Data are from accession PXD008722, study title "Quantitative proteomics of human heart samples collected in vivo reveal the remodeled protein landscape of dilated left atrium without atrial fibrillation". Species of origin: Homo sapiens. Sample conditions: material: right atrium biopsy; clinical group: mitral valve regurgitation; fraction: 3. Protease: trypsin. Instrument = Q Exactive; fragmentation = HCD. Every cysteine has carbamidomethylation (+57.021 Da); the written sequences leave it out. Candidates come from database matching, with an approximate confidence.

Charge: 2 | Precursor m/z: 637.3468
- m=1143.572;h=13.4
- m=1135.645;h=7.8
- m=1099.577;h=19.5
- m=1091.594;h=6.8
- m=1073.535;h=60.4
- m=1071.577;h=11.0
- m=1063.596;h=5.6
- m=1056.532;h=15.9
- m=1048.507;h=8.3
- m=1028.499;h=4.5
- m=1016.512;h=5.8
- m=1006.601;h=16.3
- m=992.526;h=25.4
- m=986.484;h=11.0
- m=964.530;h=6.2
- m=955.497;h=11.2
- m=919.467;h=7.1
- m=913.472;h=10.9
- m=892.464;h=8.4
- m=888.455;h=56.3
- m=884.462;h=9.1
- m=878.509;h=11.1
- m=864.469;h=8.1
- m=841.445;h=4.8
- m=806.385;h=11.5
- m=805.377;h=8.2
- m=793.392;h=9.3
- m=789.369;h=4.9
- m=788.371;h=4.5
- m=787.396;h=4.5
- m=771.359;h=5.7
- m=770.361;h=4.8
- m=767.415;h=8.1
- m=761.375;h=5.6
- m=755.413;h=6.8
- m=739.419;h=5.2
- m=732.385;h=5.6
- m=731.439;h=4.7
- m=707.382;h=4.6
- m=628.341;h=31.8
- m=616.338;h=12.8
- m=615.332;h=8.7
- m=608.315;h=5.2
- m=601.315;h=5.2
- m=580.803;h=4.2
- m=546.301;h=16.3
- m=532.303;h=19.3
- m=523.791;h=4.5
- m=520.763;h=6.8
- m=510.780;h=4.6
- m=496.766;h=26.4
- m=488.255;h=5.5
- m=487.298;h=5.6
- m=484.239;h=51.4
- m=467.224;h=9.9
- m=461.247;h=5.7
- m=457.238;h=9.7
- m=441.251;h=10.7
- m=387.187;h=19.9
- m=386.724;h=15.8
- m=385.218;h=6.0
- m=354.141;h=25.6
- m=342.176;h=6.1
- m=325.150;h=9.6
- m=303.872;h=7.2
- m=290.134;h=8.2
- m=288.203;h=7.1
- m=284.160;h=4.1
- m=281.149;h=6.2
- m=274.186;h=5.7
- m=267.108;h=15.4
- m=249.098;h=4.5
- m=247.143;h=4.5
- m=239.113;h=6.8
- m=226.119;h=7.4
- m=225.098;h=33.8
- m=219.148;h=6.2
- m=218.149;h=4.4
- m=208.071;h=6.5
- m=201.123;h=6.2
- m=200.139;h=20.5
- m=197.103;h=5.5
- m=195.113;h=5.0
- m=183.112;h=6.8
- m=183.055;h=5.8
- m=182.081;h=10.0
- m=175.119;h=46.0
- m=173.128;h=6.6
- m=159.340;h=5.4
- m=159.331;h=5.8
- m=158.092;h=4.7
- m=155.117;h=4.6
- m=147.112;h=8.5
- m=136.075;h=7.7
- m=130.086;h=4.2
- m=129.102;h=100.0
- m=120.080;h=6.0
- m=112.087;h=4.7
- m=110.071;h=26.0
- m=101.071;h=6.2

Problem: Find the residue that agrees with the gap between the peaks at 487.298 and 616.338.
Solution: Between the peaks lies a gap of 129.040, matching glutamate (E), for which the residue mass is 129.043.

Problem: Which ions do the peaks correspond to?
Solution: 175.119 = y1+ +R, 288.203 = y2+ +L, 487.298 = y4+ +QA, 616.338 = y5+ +E, 386.724 = y6++ +R, 580.803 = y10++, 201.123 = b2+ +LS, 787.396 = b7+, 986.484 = b9+ +QA, 1099.577 = b10+ +L, 158.092 = y1-NH3+, 755.413 = y6-NH3+, 884.462 = y7-NH3+, 955.497 = y8-NH3+, 1056.532 = y9-NH3+, 1143.572 = y10-NH3+, 183.112 = b2-H2O+, 284.160 = b3-H2O+, 484.239 = b5-H2O+, 770.361 = b7-NH3+, 173.128 = a2+, 1071.577 = a10+, 628.341 = prec-H2O++, 101.071 = immonium Q, 112.087 = immonium R-NH3

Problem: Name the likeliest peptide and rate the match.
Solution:
#1 LSTAEREQALR, 0.99
Likely interfering peptide: SHELPSHPPPSS, 2+, precursor 636.30. Ions: 225.098 = b2+, 290.134 = y3+, 354.141 = b3+, 387.187 = y4+, 467.224 = b4+, 788.371 = b7+, 805.377 = y8+